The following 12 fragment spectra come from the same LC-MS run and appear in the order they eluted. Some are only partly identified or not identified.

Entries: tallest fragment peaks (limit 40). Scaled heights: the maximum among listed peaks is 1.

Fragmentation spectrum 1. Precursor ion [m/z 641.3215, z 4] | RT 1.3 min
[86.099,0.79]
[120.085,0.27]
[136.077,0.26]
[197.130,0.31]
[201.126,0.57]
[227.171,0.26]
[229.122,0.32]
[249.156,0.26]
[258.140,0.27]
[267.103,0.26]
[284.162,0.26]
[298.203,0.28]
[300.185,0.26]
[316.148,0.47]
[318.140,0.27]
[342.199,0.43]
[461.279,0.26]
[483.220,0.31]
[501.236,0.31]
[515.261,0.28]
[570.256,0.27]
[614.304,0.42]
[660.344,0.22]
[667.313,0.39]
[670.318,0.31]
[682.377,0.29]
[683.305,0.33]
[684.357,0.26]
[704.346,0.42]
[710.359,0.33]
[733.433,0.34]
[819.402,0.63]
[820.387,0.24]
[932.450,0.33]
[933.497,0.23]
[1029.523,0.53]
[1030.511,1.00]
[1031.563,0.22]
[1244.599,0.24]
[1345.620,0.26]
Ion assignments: y9 at 1029.523, internal-SID at 316.148, internal-IDL at 342.199, b6 at 614.304, y6 at 704.346, y8 at 932.450, b5-H2O at 483.220, b5 at 501.236, y9^2 at 515.261, b3 at 258.140, y4 at 461.279, imm Y at 136.077, y11 at 1244.599
Peptide call: SGIENISIDLIYNTPLDNENSLK
Estimated probability: 0.90
Competing matches: none close
Formula: C111H180N28O41
Matched intensity: 32%
Measured neutral mass: 2561.257 Da

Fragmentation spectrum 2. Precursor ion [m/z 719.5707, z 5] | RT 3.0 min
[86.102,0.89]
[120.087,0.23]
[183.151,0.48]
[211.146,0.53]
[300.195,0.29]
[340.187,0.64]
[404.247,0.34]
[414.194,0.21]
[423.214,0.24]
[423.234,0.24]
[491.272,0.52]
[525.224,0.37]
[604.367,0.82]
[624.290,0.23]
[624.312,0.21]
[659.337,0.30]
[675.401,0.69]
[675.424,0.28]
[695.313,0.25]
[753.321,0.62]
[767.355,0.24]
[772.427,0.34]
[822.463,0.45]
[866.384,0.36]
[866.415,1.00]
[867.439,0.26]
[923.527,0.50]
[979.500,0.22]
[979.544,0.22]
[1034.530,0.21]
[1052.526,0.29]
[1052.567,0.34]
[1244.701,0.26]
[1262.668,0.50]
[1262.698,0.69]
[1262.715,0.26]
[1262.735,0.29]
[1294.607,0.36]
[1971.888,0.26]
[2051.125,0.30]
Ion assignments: b7 at 866.415, y6 at 604.367, y12 at 1262.698, y7 at 675.401, internal-PLE at 340.187, b6 at 753.321, b23-H2O^2 at 1262.668, y9 at 923.527, y8 at 822.463, b4 at 525.224, b11 at 1294.607, y10 at 1052.567, y4 at 404.247, internal-PLETFA at 659.337, y12-H2O at 1244.701, b5 at 624.290, b8 at 979.500
Peptide call: VC(cam)HQVELISNNPNASQQSIVIPLETFALSASVK
Estimated probability: 0.90
Competing matches: none close
Formula: C157H257N43O51S
Matched intensity: 53%
From protein: Plasminogen-binding protein PgbB (pgbB, O25534)
Measured neutral mass: 3592.817 Da

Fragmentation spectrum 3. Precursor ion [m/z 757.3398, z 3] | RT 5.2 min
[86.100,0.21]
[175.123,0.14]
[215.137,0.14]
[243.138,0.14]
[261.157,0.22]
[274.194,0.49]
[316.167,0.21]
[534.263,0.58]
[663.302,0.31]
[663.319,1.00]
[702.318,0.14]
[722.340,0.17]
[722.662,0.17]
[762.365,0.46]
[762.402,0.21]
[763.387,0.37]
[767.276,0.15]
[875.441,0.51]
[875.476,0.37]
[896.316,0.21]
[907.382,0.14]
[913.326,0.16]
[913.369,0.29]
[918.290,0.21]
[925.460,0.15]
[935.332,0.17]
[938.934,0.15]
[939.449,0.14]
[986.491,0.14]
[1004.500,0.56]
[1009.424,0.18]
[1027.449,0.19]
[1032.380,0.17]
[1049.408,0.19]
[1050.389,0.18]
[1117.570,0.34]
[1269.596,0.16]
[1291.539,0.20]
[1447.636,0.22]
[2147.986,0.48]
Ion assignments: y5 at 534.263, y7 at 762.365
Peptide call: TNGVSVGEYTHFSEDIGSQSR
Estimated probability: 0.55
Competing matches: none close
Measured neutral mass: 2268.998 Da

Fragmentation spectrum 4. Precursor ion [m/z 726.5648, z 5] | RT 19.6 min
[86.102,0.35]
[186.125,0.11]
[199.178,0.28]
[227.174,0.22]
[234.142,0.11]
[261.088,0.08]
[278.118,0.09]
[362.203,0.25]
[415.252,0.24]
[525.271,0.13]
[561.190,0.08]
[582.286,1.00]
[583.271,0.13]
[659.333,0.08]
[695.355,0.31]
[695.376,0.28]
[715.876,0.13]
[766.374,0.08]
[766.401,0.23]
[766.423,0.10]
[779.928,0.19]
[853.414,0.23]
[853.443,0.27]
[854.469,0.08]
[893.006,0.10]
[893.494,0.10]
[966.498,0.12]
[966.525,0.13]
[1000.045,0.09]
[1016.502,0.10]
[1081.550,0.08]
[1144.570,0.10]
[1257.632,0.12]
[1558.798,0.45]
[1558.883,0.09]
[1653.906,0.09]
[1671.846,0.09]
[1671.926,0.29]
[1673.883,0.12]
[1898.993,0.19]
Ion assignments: none made
Peptide call: unassigned
Measured neutral mass: 3627.788 Da

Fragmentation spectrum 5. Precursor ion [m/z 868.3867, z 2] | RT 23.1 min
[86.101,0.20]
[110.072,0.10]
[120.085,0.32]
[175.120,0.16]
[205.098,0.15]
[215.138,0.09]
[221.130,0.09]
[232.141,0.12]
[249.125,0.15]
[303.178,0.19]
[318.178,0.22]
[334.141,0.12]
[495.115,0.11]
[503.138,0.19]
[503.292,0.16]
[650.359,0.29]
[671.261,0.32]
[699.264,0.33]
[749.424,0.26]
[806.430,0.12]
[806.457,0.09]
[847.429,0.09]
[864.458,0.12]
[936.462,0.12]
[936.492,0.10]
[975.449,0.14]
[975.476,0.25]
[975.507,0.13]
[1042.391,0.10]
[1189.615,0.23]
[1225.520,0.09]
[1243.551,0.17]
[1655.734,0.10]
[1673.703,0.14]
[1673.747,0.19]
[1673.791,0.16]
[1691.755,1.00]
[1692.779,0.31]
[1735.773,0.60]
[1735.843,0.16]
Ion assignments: none made
Peptide call: not identified
Measured neutral mass: 1734.759 Da

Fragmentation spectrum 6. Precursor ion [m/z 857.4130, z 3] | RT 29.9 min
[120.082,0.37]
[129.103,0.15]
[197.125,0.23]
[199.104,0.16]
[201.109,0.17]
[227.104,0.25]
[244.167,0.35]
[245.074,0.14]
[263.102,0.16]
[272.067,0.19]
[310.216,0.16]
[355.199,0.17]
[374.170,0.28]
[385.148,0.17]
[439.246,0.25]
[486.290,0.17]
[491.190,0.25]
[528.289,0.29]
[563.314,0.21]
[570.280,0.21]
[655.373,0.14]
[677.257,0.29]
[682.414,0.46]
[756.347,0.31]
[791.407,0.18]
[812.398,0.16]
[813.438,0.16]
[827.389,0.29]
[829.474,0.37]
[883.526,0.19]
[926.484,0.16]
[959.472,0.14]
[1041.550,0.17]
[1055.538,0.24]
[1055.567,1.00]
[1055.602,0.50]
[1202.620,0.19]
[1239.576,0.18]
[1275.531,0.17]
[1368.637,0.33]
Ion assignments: y9 at 1055.567, y6 at 682.414, y7 at 829.474, imm F at 120.082, y2 at 244.167, b12 at 1368.637, internal-PMFDAD at 677.257, y9^2 at 528.289, internal-EFP at 374.170, internal-PMFD at 491.190, internal-PE at 227.104, b5 at 563.314, b11 at 1239.576, b7 at 791.407, y3-H2O at 355.199, y4 at 486.290, internal-FD at 263.102, y1-H2O at 129.103, internal-DE at 245.074
Peptide call: SSFKLPMFDADEFPEFPVIEPK
Estimated probability: 0.90
Competing matches: none close
Formula: C122H176N24O35S
Matched intensity: 56%
Measured neutral mass: 2569.217 Da

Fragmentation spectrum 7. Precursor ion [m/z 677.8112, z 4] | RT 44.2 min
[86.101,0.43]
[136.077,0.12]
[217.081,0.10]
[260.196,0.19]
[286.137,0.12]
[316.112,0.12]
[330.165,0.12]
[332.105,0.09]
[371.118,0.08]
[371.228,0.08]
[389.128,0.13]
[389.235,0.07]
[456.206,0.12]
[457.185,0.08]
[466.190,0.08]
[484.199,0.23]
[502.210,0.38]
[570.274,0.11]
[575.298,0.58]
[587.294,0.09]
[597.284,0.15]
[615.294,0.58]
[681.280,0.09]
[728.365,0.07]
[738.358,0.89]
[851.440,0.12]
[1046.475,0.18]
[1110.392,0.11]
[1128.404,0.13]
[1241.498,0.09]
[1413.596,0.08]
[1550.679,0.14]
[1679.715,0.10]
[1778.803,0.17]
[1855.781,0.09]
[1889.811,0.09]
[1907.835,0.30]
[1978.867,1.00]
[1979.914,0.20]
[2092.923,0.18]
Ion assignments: none made
Peptide call: unknown
Measured neutral mass: 2707.216 Da

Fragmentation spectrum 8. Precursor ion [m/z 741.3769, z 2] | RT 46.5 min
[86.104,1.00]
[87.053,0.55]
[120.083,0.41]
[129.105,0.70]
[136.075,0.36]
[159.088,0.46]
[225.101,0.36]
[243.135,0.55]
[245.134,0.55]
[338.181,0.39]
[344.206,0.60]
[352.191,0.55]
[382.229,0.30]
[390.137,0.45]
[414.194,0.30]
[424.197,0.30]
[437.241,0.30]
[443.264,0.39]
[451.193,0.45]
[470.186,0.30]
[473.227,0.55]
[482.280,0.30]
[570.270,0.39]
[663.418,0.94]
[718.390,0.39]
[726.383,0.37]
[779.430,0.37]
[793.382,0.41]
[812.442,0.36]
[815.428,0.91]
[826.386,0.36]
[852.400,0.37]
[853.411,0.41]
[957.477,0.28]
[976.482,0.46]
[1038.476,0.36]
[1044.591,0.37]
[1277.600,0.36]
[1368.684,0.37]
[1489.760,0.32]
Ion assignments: none made
Peptide call: no reliable match
Measured neutral mass: 1480.739 Da

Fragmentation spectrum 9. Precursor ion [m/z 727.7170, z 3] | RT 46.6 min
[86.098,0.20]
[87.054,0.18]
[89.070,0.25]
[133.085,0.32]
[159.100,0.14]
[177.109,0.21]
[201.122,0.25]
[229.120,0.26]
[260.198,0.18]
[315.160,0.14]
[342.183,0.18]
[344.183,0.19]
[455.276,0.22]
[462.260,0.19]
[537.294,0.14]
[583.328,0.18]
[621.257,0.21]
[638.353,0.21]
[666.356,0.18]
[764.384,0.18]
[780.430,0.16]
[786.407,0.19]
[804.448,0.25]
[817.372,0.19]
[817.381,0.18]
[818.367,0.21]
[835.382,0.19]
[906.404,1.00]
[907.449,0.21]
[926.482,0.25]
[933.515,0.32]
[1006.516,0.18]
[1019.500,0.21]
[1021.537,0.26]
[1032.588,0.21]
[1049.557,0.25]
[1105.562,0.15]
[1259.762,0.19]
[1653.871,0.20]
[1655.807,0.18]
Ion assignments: none made
Peptide call: not identified
Measured neutral mass: 2180.129 Da

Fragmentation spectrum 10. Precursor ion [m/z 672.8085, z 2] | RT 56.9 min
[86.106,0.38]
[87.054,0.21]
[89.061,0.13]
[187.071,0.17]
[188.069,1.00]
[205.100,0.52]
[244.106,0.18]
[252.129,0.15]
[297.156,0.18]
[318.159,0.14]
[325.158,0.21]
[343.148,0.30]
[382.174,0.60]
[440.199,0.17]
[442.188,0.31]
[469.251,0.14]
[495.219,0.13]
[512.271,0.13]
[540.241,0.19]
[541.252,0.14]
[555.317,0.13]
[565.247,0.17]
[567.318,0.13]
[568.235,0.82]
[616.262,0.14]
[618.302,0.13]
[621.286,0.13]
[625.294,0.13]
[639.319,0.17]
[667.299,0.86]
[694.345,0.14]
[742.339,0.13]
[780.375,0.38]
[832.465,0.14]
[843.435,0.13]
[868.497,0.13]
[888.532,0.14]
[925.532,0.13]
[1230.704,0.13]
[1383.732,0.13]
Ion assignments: b7 at 667.299, b6 at 568.235, b4 at 382.174, y1 at 205.100, b8 at 780.375, a6 at 540.241, a3 at 297.156, y4 at 565.247
Peptide call: (pyro)-QNVGGEVLC(cam)SIW
Estimated probability: 0.90
Competing matches: none close
Formula: C59H89N15O19S
Matched intensity: 38%
From protein: Small ribosomal subunit protein uS8 (rpsH, P66621)
Measured neutral mass: 1343.602 Da

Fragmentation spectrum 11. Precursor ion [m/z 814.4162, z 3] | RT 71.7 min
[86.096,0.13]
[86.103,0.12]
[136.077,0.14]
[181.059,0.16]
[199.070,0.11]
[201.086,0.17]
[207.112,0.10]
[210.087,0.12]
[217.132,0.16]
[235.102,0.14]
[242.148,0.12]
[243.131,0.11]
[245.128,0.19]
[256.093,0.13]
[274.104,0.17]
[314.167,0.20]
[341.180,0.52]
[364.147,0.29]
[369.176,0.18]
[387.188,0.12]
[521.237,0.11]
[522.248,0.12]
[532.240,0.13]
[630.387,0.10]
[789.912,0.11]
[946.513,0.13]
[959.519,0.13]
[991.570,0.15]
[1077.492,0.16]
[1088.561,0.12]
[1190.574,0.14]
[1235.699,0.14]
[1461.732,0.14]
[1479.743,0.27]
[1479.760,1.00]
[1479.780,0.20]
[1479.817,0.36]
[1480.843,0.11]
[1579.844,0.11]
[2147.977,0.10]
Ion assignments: y12 at 1479.780, b4-H2O at 369.176, b3 at 274.104, imm Y at 136.077, y16^2 at 946.513, b5-H2O at 532.240, imm L/I at 86.096, b3-H2O at 256.093, b4 at 387.188, b2-H2O at 199.070, internal-PFFE at 521.237
Peptide call: ESGIYAEIVPFFESIENIQKK
Estimated probability: 0.90
Competing matches: none close
Formula: C113H173N25O35
Matched intensity: 21%
Measured neutral mass: 2440.227 Da

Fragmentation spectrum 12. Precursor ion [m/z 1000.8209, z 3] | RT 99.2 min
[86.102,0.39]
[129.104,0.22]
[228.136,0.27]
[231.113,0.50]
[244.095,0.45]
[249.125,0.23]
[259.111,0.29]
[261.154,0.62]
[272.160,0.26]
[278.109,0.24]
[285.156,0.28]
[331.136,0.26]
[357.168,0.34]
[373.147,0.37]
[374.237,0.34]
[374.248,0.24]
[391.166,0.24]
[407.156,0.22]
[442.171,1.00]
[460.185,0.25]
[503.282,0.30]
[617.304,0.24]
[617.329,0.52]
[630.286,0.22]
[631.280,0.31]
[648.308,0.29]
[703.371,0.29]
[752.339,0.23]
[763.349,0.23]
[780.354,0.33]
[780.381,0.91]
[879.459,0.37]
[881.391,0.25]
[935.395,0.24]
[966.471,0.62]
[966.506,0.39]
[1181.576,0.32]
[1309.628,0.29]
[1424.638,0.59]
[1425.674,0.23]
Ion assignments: y6 at 780.381, y2 at 261.154, y12 at 1424.638, y5 at 617.329, internal-DQ at 244.095, y8 at 966.506, y7 at 879.459, b3-H2O at 373.147, y3 at 374.237, y10 at 1181.576, b6-NH3 at 631.280, y4 at 503.282, b2-H2O at 259.111, y11 at 1309.628, b6 at 648.308, internal-VQG at 285.156, internal-VQ at 228.136, internal-TGL at 272.160, b4-H2O at 460.185, b3 at 391.166, a2 at 249.125, y6-NH3 at 763.349, b6-H2O at 630.286, internal-YNE at 407.156
Peptide call: EFNSAVFTGLVQGIIDQSQSVYNELNK
Estimated probability: 0.90
Competing matches: none close
Formula: C133H206N34O45
Matched intensity: 60%
From protein: Adhesin (alpA, A0PAR8)
Measured neutral mass: 2999.441 Da

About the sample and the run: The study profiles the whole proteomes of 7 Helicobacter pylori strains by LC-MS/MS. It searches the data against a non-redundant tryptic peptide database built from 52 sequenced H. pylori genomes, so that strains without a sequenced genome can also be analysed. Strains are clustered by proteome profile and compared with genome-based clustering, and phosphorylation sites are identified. Recorded for this sample: organism: Helicobacter pylori. Protease used: trypsin.